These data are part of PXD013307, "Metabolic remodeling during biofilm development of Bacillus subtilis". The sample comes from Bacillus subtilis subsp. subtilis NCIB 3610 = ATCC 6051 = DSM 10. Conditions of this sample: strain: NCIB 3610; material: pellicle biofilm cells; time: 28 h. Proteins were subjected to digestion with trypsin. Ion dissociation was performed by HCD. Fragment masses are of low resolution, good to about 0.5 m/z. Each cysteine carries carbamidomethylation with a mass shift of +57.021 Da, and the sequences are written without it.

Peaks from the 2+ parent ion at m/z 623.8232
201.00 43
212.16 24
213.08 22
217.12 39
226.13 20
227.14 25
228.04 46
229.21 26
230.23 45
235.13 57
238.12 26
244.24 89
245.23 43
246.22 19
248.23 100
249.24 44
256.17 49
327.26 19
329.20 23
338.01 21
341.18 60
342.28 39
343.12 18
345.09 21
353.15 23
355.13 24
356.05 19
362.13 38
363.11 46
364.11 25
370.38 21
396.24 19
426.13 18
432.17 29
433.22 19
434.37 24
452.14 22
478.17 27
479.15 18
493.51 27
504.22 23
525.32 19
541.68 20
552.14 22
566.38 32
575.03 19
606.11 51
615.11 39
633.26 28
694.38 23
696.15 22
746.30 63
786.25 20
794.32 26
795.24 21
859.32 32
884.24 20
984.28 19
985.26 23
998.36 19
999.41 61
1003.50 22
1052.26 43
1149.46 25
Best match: AASSAILENSQR, probability 0.90
PTMs: none
Elemental formula: C50H87N17O20
Calculated monoisotopic mass: 1245.6313 Da
Share of listed intensity explained: 13%
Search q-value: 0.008
Species: Bacillus subtilis
Order not shown by the fragments: A1-S3, S4-A5, N9-R12
Assigned peaks:
b3-H2O 212.16
b3 230.23
y4 504.22
precursor-H2O++ 615.11
y5 633.26
y6 746.30
y7 859.32